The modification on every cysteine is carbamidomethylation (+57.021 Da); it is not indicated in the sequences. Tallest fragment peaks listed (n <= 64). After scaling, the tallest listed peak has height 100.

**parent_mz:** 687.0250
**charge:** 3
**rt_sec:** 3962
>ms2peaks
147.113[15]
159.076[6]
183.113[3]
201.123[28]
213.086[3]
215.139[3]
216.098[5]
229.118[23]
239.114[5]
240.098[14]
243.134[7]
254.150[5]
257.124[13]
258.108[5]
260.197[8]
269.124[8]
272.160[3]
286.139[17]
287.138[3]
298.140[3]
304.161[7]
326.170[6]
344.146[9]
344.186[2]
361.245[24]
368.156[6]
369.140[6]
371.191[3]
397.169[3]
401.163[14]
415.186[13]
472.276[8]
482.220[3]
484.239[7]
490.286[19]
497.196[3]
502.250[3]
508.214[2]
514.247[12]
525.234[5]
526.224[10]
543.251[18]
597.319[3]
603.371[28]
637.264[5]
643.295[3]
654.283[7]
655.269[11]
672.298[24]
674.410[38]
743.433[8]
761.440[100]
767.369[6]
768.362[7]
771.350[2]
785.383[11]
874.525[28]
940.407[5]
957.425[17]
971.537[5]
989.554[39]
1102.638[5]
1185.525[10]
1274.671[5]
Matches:
1. ASQQQELGDLDLSALETLK, probability 99%
PTMs: none
Formula: C87H147N23O34
Monoisotopic mass: 2058.0481 Da
Backbone bonds with an ion: 15 of 18
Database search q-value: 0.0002
Precursor neutral mass: 2058.053 Da
Residues whose order the peaks leave open: A1-S2, G8-D9
Peak assignments: y1 147.113; y2 260.197; y3 361.245; y4 490.286; y5 603.371; y6 674.410; y7 761.440; y8 874.525; y9 989.554; y10 1102.638; y12 1274.671; b2 159.076; b3 287.138; b5 543.251; b6 672.298; b7 785.383; b9 957.425; b11 1185.525; y4-H2O 472.276; y7-H2O 743.433; y9-H2O 971.537; b3-H2O 269.124; b5-H2O 525.234; b5-NH3 526.224; b6-H2O 654.283; b6-NH3 655.269; b7-H2O 767.369; b7-NH3 768.362; b9-NH3 940.407; int(LS-H2O) 183.113; int(LS) 201.123; int(TL) 215.139; int(SQ) 216.098; int(DL) 229.118; int(QE-H2O) 240.098; int(EL) 243.134; int(LSA-H2O) 254.150; int(QQ) 257.124; int(QE) 258.108; int(LSA) 272.160; int(LGD) 286.139; int(LET-H2O) 326.170; int(DLD) 344.146; int(LET) 344.186; int(QEL) 371.191; int(GDLD) 401.163; int(ELGD) 415.186

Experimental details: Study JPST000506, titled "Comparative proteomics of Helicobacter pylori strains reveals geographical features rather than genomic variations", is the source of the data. The peptides result from digestion with trypsin.